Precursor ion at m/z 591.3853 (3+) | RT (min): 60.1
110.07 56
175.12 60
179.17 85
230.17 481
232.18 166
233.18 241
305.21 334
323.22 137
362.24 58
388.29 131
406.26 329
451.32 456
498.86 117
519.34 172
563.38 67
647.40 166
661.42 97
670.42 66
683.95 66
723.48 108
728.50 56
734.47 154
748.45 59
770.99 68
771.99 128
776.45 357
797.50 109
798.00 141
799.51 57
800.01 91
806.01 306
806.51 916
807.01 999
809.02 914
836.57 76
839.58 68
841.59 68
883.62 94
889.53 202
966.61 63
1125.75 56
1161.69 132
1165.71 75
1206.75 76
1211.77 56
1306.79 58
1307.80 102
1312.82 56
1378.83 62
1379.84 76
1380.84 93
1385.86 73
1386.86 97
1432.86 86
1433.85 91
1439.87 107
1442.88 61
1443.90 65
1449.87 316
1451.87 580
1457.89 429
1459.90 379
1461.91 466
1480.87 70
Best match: (tmtpro)-TLQELK(tmtpro)K(tmtpro) (confidence 99%)
Modifications: a TMTpro tag on the N-terminus, a TMTpro tag on K6 and a TMTpro tag on K7; Elemental formula: C62[13C]21H145N13[15N]6O21; Monoisotopic mass: 1771.1389 Da; Mass error: -2.7 ppm; Explained intensity: 21%; Bond coverage: 6 of 6; Protein's organism: Homo sapiens
Peaks accounted for:
110.07 56 unassigned
175.12 60 unassigned
179.17 85 unassigned
230.17 481 unassigned
232.18 166 unassigned
233.18 241 unassigned
305.21 334 tag ion
323.22 137 unassigned
362.24 58 unassigned
388.29 131 unassigned
406.26 329 b_1
451.32 456 y_1
498.86 117 y_3^2
519.34 172 b_2
563.38 67 y_4^2
647.40 166 b_3
661.42 97 b_6^2
670.42 66 unassigned
683.95 66 y_6^2
723.48 108 unassigned
728.50 56 unassigned
734.47 154 unassigned
748.45 59 a_4
770.99 68 unassigned
771.99 128 unassigned
776.45 357 b_4
797.50 109 unassigned
798.00 141 unassigned
799.51 57 unassigned
800.01 91 unassigned
806.01 306 unassigned
806.51 916 unassigned
807.01 999 unassigned
809.02 914 unassigned
836.57 76 unassigned
839.58 68 unassigned
841.59 68 unassigned
883.62 94 y_2
889.53 202 b_5
966.61 63 unassigned
1125.75 56 y_4
1161.69 132 unassigned
1165.71 75 unassigned
1206.75 76 unassigned
1211.77 56 unassigned
1306.79 58 unassigned
1307.80 102 unassigned
1312.82 56 unassigned
1378.83 62 unassigned
1379.84 76 unassigned
1380.84 93 unassigned
1385.86 73 unassigned
1386.86 97 unassigned
1432.86 86 unassigned
1433.85 91 unassigned
1439.87 107 unassigned
1442.88 61 unassigned
1443.90 65 unassigned
1449.87 316 unassigned
1451.87 580 unassigned
1457.89 429 unassigned
1459.90 379 unassigned
1461.91 466 unassigned
1480.87 70 unassigned

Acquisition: Organism: Homo sapiens. Protease for the digest: trypsin. Note that the data were acquired on Orbitrap Exploris 480 with HCD fragmentation.